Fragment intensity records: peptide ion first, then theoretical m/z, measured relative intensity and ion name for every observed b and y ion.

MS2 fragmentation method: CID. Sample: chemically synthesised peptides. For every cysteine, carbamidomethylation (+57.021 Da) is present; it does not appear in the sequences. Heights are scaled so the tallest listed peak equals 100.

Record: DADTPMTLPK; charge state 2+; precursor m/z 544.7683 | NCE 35
187.071 , 15 (b2)
244.166 , 30 (y2)
302.098 , 17 (b3)
343.699 , 2 (y6^2)
357.250 , 11 (y3)
394.223 , 3 (y7^2)
403.146 , 67 (b4)
451.736 , 9 (y8^2)
458.297 , 4 (y4)
487.255 , 2 (y9^2)
500.199 , 1 (b5)
589.338 , 1 (y5)
631.239 , 3 (b6)
686.391 , 100 (y6)
732.287 , 6 (b7)
787.438 , 32 (y7)
845.371 , 34 (b8)
902.465 , 50 (y8)
942.424 , 2 (b9)
973.502 , 1 (y9)

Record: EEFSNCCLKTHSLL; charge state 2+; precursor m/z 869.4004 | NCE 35
245.186 , 1 (y2)
259.092 , 1 (b2)
332.218 , 2 (y3)
406.161 , 2 (b3)
406.255 , 2 (y7^2)
469.277 , 10 (y4)
486.271 , 1 (y8^2)
493.193 , 7 (b4)
566.286 , 4 (y9^2)
570.325 , 15 (y5)
584.742 , 3 (b9^2)
607.236 , 4 (b5)
623.308 , 9 (y10^2)
635.266 , 5 (b10^2)
666.824 , 16 (y11^2)
698.420 , 32 (y6)
703.795 , 48 (b11^2)
740.358 , 65 (y12^2)
747.311 , 71 (b12^2)
767.266 , 6 (b6)
803.853 , 100 (b13^2)
804.879 , 30 (y13^2)
811.504 , 15 (y7)
927.297 , 3 (b7)
971.534 , 16 (y8)
1040.381 , 7 (b8)
1131.565 , 18 (y9)
1168.476 , 9 (b9)
1245.608 , 11 (y10)
1269.524 , 12 (b10)
1332.640 , 12 (y11)
1406.583 , 7 (b11)
1479.708 , 3 (y12)
1493.615 , 1 (b12)

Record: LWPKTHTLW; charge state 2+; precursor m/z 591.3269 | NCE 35
205.097 , 19 (y1)
263.163 , 1 (b4^2)
300.171 , 39 (b2)
318.181 , 4 (y2)
329.171 , 1 (y5^2)
382.216 , 1 (b6^2)
393.219 , 1 (y6^2)
397.223 , 3 (b3)
419.229 , 7 (y3)
432.740 , 14 (b7^2)
441.745 , 33 (y7^2)
489.282 , 38 (b8^2)
534.785 , 7 (y8^2)
556.288 , 2 (y4)
657.336 , 2 (y5)
763.425 , 3 (b6)
785.430 , 3 (y6)
864.473 , 7 (b7)
882.483 , 100 (y7)
977.557 , 26 (b8)
1068.562 , 1 (y8)

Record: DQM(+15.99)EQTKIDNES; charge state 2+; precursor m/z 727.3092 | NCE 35
235.092 , 2 (y2)
244.093 , 7 (b2)
349.135 , 5 (y3)
353.174 , 1 (y6^2)
391.128 , 6 (b3)
439.190 , 1 (b7^2)
464.162 , 8 (y4)
467.727 , 1 (y8^2)
495.732 , 1 (b8^2)
520.171 , 7 (b4)
532.249 , 1 (y9^2)
553.245 , 5 (b9^2)
577.246 , 11 (y5)
605.766 , 3 (y10^2)
610.267 , 11 (b10^2)
648.229 , 21 (b5)
669.796 , 11 (y11^2)
674.788 , 100 (b11^2)
705.341 , 20 (y6)
749.277 , 16 (b6)
806.389 , 16 (y7)
877.372 , 14 (b7)
934.448 , 7 (y8)
990.456 , 37 (b8)
1063.490 , 7 (y9)
1105.483 , 26 (b9)
1210.526 , 7 (y10)
1219.526 , 10 (b10)
1338.584 , 1 (y11)
1348.568 , 1 (b11)

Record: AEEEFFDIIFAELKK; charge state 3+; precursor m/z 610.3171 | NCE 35
201.087 , 6 (b2)
259.171 , 1 (y4^2)
275.208 , 1 (y2)
330.130 , 2 (b3)
368.224 , 1 (y6^2)
388.292 , 1 (y3)
424.766 , 1 (y7^2)
459.172 , 2 (b4)
481.308 , 1 (y8^2)
538.821 , 2 (y9^2)
588.372 , 3 (y5)
685.890 , 12 (y11^2)
735.440 , 2 (y6)
750.411 , 18 (y12^2)
753.309 , 1 (b6)
814.932 , 100 (y13^2)
841.919 , 1 (b14^2)
848.524 , 1 (y7)
868.336 , 1 (b7)
879.453 , 4 (y14^2)
961.608 , 1 (y8)
981.420 , 1 (b8)
1076.635 , 1 (y9)
1094.504 , 1 (b9)
1223.703 , 1 (y10)
1241.573 , 1 (b10)
1312.610 , 1 (b11)
1441.652 , 1 (b12)
1554.736 , 1 (b13)

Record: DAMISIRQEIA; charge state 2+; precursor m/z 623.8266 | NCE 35
187.071 , 1 (b2)
203.139 , 3 (y2)
318.112 , 10 (b3)
332.182 , 1 (y3)
365.216 , 1 (y6^2)
394.210 , 1 (b7^2)
431.196 , 10 (b4)
458.239 , 2 (b8^2)
460.240 , 3 (y4)
465.274 , 3 (y8^2)
518.228 , 4 (b5)
522.761 , 58 (b9^2)
530.795 , 6 (y9^2)
579.303 , 100 (b10^2)
616.341 , 10 (y5)
631.312 , 3 (b6)
729.425 , 6 (y6)
787.413 , 7 (b7)
816.457 , 25 (y7)
915.472 , 4 (b8)
929.541 , 9 (y8)
1044.514 , 39 (b9)
1060.582 , 1 (y9)
1131.619 , 1 (y10)
1157.598 , 1 (b10)

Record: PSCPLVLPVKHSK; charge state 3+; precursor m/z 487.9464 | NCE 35
147.113 , 2 (y1)
185.092 , 9 (b2)
186.106 , 1 (y3^2)
234.145 , 5 (y2)
250.153 , 1 (y4^2)
345.123 , 10 (b3)
348.214 , 53 (y6^2)
371.204 , 16 (y3)
404.756 , 24 (y7^2)
442.175 , 7 (b4)
454.290 , 5 (y8^2)
499.299 , 7 (y4)
510.832 , 1 (y9^2)
546.318 , 1 (b10^2)
555.260 , 27 (b5)
559.358 , 54 (y10^2)
598.367 , 8 (y5)
614.847 , 3 (b11^2)
639.374 , 64 (y11^2)
654.328 , 70 (b6)
658.363 , 14 (b12^2)
682.890 , 53 (y12^2)
695.420 , 100 (y6)
767.412 , 20 (b7)
808.504 , 12 (y7)
864.465 , 1 (b8)
907.572 , 3 (y8)
963.533 , 1 (b9)
1020.656 , 1 (y9)
1091.628 , 1 (b10)
1117.709 , 1 (y10)
1228.687 , 1 (b11)

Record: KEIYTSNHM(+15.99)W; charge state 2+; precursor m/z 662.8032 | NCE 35
205.097 , 2 (y1)
258.145 , 8 (b2)
318.174 , 1 (b5^2)
345.637 , 1 (y5^2)
352.133 , 27 (y2)
361.690 , 1 (b6^2)
371.229 , 18 (b3)
477.692 , 1 (y7^2)
487.241 , 43 (b8^2)
489.191 , 15 (y3)
534.234 , 24 (y8^2)
534.292 , 24 (b4)
560.758 , 100 (b9^2)
598.756 , 1 (y9^2)
603.234 , 10 (y4)
635.340 , 13 (b5)
690.266 , 21 (y5)
722.372 , 4 (b6)
791.314 , 34 (y6)
836.415 , 12 (b7)
954.377 , 42 (y7)
973.474 , 41 (b8)
1067.462 , 33 (y8)
1120.509 , 1 (b9)
1196.504 , 33 (y9)